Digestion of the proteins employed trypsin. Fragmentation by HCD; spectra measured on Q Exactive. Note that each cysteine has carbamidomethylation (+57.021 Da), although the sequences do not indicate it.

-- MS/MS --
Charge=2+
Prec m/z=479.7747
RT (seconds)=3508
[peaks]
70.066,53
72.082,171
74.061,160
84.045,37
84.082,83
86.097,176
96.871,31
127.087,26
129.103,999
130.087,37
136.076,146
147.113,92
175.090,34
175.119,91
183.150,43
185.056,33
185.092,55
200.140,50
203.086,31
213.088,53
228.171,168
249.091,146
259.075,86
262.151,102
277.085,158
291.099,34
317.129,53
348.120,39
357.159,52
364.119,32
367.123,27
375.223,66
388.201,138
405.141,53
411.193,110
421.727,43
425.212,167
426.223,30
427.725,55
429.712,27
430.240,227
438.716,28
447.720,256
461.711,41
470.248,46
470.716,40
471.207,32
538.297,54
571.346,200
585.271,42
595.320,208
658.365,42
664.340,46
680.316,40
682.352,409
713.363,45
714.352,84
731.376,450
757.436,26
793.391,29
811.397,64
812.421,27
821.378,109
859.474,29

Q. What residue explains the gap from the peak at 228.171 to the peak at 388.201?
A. A residue mass of 160.031, that of cysteine (C) with carbamidomethylation, matches the observed gap of 160.030.

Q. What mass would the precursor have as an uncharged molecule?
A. Neutral mass: 957.535 Da; formula: (m/z − 1.00728) × 2.

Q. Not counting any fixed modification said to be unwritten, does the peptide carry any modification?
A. No.

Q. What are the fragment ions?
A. [(147.11, "y1 +K"), (375.22, "y3 +LD"), (571.35, "y5 +PV"), (731.38, "y6 +C"), (859.47, "y7 +K"), (430.24, "y7^2"), (228.17, "b2 +VK"), (388.20, "b3 +C"), (129.10, "y1-H2O"), (130.09, "y1-NH3"), (713.36, "y6-H2O"), (714.35, "y6-NH3"), (421.73, "y7-NH3^2"), (357.16, "int CPV"), (70.07, "immonium P"), (72.08, "immonium V"), (84.08, "immonium K-NH3"), (86.10, "immonium L/I")]

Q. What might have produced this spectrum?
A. VKCPVLDK [confident]
Probably mixed in: M(ox)ESGLYSR [z=2] - y1 175.12, y2 262.15, b2 277.09, b3 364.12, y3 425.21, y4 538.30, y5 595.32, y6 682.35, y7 811.40